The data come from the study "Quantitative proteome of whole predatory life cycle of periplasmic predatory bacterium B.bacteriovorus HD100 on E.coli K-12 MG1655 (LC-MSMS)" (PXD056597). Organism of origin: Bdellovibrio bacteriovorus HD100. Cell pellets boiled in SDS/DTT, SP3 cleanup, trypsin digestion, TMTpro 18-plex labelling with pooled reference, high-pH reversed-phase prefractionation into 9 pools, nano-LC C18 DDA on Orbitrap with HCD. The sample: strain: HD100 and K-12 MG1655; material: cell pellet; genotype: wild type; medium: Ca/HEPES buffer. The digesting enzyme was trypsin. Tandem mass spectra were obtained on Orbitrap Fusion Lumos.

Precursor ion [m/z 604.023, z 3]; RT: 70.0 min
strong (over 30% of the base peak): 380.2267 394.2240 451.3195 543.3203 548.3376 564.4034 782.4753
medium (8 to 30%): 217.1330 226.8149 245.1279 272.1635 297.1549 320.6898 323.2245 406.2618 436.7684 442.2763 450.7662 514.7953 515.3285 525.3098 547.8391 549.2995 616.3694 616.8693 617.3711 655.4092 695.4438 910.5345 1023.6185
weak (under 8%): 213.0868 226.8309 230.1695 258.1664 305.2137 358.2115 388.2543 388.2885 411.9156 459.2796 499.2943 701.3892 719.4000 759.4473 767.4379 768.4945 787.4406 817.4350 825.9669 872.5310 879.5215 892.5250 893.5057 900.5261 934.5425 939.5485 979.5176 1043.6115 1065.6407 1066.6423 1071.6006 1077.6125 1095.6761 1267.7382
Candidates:
* [+304.2071]-THPFLQSMLK[+304.2071], 99%
Molecular formula: C71[13C]14H138N16[15N]4O20S; Monoisotopic mass: 1809.0468 Da; Explained intensity: 56%; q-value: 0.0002; Protein: Electron transfer flavoprotein-ubiquinone oxidoreductase (etf-QO, Q6MPB3); Protein positions: 302-311; Order taken from the database: none
Ion assignments: 217.1330 is PF-CO internal | 245.1279 is PF internal | 272.1635 is b2²⁺ | 305.2137 is intact tag | 320.6898 is b3²⁺ | 358.2115 is PFL internal | 394.2240 is b4²⁺ | 406.2618 is b1 | 450.7662 is b5²⁺ | 451.3195 is y1 | 514.7953 is b6²⁺ | 515.3285 is a2 | 525.3098 is b2-H2O | 543.3203 is b2 | 564.4034 is y2 | 695.4438 is y3 | 759.4473 is a4 | 782.4753 is y4 | 787.4406 is b4 | 872.5310 is a5 | 892.5250 is y5-H2O | 893.5057 is y5-NH3 | 900.5261 is b5 | 910.5345 is y5 | 1023.6185 is y6 | 1267.7382 is y8